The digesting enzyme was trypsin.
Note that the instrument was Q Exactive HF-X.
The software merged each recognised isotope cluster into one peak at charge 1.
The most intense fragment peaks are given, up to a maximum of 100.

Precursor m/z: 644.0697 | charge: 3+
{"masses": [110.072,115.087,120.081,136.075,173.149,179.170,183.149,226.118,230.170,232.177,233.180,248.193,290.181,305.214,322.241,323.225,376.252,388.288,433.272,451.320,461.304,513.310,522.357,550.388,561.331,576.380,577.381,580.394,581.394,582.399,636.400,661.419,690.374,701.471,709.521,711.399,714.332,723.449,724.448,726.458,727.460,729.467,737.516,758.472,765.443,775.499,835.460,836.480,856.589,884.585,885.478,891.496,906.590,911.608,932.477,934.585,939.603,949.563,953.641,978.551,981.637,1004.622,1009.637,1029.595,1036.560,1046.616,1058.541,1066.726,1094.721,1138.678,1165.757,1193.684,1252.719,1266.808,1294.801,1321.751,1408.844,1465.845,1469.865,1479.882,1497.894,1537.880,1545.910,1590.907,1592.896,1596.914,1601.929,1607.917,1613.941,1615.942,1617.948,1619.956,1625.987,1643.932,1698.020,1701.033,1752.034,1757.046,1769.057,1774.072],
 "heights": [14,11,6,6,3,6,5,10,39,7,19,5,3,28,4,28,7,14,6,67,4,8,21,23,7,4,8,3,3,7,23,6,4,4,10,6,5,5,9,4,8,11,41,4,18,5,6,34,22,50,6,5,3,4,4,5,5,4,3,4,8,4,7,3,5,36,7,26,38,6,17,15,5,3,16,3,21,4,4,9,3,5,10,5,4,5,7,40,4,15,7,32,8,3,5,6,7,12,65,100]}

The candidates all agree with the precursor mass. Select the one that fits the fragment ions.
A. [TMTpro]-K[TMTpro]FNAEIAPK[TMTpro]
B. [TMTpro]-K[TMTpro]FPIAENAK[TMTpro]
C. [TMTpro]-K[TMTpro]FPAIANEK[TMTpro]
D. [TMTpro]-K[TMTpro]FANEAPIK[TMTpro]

B, which is [TMTpro]-K[TMTpro]FPIAENAK[TMTpro]. Totals of matched b and y ions: 6 for A, 16 for B, 10 for C and 6 for D.

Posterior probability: 0.99
Assignments: 120.08 immonium F, 305.21 tag ion, 451.32 y1, 522.36 y2, 636.40 y3, 709.52 a1, 737.52 b1, 765.44 y4, 836.48 y5, 856.59 a2, 884.59 b2, 949.56 y6, 953.64 a3, 981.64 b3, 1029.60 y7-17, 1046.62 y7, 1066.73 a4, 1094.72 b4, 1165.76 b5, 1193.68 y8, 1266.81 a6, 1294.80 b6, 1408.84 b7, 1479.88 b8